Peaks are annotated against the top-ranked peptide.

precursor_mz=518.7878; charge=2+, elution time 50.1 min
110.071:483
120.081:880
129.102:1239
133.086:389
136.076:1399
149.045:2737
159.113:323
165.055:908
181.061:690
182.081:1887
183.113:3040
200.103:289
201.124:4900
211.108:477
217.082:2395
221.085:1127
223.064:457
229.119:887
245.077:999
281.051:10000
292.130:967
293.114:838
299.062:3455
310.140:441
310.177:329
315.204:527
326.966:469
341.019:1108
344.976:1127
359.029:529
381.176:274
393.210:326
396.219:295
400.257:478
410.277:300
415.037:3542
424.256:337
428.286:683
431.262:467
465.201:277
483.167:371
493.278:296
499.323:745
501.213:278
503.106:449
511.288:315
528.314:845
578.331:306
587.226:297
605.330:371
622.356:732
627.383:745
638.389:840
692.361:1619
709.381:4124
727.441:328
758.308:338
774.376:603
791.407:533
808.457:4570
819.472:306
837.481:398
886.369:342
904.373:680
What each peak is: y1 = 182.081; y2 = 310.140; y3 = 381.176; y5 = 622.356; y7 = 808.457; b2 = 229.119; b7 = 727.441; y2-H2O = 292.130; y2-NH3 = 293.114; y5-NH3 = 605.330; y6-NH3 = 692.361; y7-NH3^2 = 396.219; b2-H2O = 211.108; b3-H2O = 310.177; b6-H2O = 638.389; b8-H2O = 837.481; a2 = 201.124; int VSK = 315.204; int SKIA = 400.257; int VSKI = 428.286; imm(Y) = 136.076
Interpretation: EVVSKIAQY
Reliability: 99%
PTMs: none | Chemical formula: C47H77N11O15 | Mass error: +1.0 ppm | Backbone bonds with an ion: 5 of 8 | Protein's organism: Homo sapiens | Order not shown by the fragments: E1-V2, V3-S4, K5-I6

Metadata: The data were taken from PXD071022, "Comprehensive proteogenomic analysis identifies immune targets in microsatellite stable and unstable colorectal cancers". The sample comes from Homo sapiens. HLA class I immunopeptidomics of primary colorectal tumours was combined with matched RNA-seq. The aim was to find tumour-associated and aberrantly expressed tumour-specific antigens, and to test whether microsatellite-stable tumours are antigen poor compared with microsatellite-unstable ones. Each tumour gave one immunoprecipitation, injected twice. The workflow contained no protease digestion step. Acquisition was done on Orbitrap Ascend.